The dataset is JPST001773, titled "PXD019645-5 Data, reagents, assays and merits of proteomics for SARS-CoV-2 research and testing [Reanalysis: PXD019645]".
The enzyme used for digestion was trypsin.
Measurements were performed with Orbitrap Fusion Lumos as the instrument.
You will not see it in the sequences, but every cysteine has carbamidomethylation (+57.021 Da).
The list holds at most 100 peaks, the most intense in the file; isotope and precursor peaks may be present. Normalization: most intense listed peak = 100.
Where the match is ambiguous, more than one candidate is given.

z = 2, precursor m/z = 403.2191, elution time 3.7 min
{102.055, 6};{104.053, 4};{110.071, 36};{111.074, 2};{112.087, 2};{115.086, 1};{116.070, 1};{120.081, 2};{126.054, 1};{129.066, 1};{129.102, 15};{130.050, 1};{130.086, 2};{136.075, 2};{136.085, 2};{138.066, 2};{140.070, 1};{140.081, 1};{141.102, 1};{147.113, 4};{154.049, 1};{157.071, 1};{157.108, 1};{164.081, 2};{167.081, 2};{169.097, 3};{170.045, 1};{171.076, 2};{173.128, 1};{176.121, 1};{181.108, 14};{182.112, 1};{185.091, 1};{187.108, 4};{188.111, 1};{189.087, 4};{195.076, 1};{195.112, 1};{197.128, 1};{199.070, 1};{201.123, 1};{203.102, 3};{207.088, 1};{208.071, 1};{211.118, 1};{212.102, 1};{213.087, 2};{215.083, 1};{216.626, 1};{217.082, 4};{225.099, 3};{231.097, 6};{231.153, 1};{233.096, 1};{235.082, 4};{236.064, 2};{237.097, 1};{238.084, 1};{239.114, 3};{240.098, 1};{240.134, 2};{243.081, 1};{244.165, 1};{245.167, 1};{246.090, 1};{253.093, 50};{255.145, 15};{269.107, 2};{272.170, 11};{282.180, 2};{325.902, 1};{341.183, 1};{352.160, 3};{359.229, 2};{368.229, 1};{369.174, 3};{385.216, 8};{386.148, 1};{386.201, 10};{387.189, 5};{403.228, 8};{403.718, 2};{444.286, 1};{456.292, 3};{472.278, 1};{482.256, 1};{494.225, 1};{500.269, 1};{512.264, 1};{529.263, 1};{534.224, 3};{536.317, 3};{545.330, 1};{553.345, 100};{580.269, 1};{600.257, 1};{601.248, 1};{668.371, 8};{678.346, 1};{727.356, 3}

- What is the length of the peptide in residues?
  A total of 7 residues.

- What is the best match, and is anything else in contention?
  HDPALPR, 95%

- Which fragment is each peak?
  553.345 y5; 253.093 b2; 110.071 immonium H; 255.145 y2-17; 272.170 y2; 668.371 y6; 235.082 b2-18; 169.097 internal PA; 536.317 y5-17; 456.292 y4; 225.099 a2; 282.180 internal PAL; 112.087 immonium R-17; 213.087 internal DP; 111.074 immonium H isotope; 368.229 y3-17; 185.091 internal DP-28; 157.108 y1-18; 141.102 internal PA-28

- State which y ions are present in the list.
  y2, y4, y5 and y6.

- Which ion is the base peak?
  The signal at m/z 553.345 is annotated y5: the last 5 residues (PALPR), charge 1+.

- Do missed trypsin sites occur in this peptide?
  Missed cleavages: none.

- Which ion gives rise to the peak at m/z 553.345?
  That's y5 at m/z 553.345, in other words the last 5 residues (PALPR), charge 1+.